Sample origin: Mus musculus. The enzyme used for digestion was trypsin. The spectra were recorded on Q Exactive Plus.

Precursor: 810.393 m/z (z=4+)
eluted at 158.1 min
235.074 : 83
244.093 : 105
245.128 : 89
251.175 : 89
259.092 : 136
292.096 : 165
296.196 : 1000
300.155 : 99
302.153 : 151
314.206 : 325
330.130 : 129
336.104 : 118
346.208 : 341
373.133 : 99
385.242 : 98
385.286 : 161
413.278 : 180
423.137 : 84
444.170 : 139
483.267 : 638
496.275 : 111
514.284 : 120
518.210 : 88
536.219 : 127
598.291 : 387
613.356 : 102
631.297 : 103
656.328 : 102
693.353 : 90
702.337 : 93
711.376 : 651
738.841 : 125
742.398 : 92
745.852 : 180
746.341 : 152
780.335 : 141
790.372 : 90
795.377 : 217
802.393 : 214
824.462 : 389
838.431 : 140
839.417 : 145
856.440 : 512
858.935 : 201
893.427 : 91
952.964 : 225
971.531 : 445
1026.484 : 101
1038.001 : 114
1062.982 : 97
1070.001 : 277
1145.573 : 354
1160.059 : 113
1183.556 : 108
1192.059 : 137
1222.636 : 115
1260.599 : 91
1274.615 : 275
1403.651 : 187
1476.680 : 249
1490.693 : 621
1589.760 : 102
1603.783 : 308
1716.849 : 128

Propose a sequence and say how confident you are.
{"VTLVAEENPFSM[Oxidation]GMLLSEEC[Propionamide]FILDHGAAK": "very likely, 85%"}

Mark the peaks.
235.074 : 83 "int SM[Oxidation]"
244.093 : 105 "int EN"
245.128 : 89 "int PF"
251.175 : 89 "unassigned"
259.092 : 136 "int EE"
292.096 : 165 "int SM[Oxidation]G"
296.196 : 1000 "b3-H2O"
300.155 : 99 "int VAE"
302.153 : 151 "int GML"
314.206 : 325 "b3"
330.130 : 129 "int AEE"
336.104 : 118 "int M[Oxidation]GM"
346.208 : 341 "y4"
373.133 : 99 "int EEN"
385.242 : 98 "int TLVA"
385.286 : 161 "unassigned"
413.278 : 180 "b4"
423.137 : 84 "int SM[Oxidation]GM"
444.170 : 139 "int AEEN"
483.267 : 638 "y5"
496.275 : 111 "unassigned"
514.284 : 120 "unassigned"
518.210 : 88 "unassigned"
536.219 : 127 "int PFSM[Oxidation]G"
598.291 : 387 "y6"
613.356 : 102 "b6"
631.297 : 103 "unassigned"
656.328 : 102 "unassigned"
693.353 : 90 "unassigned"
702.337 : 93 "y12 2+"
711.376 : 651 "y7"
738.841 : 125 "unassigned"
742.398 : 92 "b7"
745.852 : 180 "y13 2+"
746.341 : 152 "unassigned"
780.335 : 141 "unassigned"
790.372 : 90 "unassigned"
795.377 : 217 "unassigned"
802.393 : 214 "y14 2+"
824.462 : 389 "y8"
838.431 : 140 "b8-H2O"
839.417 : 145 "b8-NH3"
856.440 : 512 "b8"
858.935 : 201 "y15 2+"
893.427 : 91 "unassigned"
952.964 : 225 "y17 2+"
971.531 : 445 "y9"
1026.484 : 101 "y18 2+"
1038.001 : 114 "y19-CH4SO 2+"
1062.982 : 97 "unassigned"
1070.001 : 277 "y19 2+"
1145.573 : 354 "y10"
1160.059 : 113 "y21-CH4SO 2+"
1183.556 : 108 "y21-NH3 2+"
1192.059 : 137 "y21 2+"
1222.636 : 115 "unassigned"
1260.599 : 91 "unassigned"
1274.615 : 275 "y11"
1403.651 : 187 "y12"
1476.680 : 249 "unassigned"
1490.693 : 621 "y13"
1589.760 : 102 "unassigned"
1603.783 : 308 "y14"
1716.849 : 128 "y15"

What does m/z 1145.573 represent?
The ion y10 gives the peak at m/z 1145.573; it corresponds to the last 10 residues (CFILDHGAAK), charge 1+.